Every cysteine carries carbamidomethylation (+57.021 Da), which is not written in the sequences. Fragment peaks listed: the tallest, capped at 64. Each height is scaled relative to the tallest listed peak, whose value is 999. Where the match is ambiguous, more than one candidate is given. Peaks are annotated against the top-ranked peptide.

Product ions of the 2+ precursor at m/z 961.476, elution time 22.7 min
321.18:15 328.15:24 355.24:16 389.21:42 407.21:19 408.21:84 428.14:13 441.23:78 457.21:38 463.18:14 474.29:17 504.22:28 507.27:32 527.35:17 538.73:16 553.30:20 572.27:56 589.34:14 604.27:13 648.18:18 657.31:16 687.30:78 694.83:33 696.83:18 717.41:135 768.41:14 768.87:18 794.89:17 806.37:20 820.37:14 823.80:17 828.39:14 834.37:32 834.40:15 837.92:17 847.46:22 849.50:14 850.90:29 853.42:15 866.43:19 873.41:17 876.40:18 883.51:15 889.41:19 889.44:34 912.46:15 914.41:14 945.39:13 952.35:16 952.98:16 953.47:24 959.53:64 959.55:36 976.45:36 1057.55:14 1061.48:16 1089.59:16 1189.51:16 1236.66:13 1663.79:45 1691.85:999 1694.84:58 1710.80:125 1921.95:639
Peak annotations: 321.18 [y3 +SSK], 408.21 [y4 +S], 507.27 [y5 +V], 717.41 [y7 +PI], 959.55 [y9 +IE], 1691.85 [y15], 328.15 [b3 +TEP], 441.23 [b4 +I], 572.27 [b5 +M], 687.30 [b6 +D], 834.37 [b7 +F], 837.92 [y15-NH3++], 945.39 [b8-H2O], 806.37 [a7], 952.98 [prec-NH3++], 1921.95 [prec], 457.21 [PIMD internal]
Possible sequences:
- TEPIMDFEIEPIVSSSK (99%)
Calculated monoisotopic mass: 1920.9390 Da
Intensity explained: 68%
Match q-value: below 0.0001
Taxon: Saccharomyces cerevisiae
Order not fixed by the main ion series: T1-E2, I9-E10, P11-I12, S15-K17

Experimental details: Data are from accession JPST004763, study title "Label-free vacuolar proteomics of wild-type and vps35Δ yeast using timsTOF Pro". Sample species: Saccharomyces cerevisiae. Conditions of this sample: strain: BY4741; material: isolated vacuoles; genotype: vps35 deletion; time: stationary phase. Protease: trypsin. Instrument used: timsTOF Pro.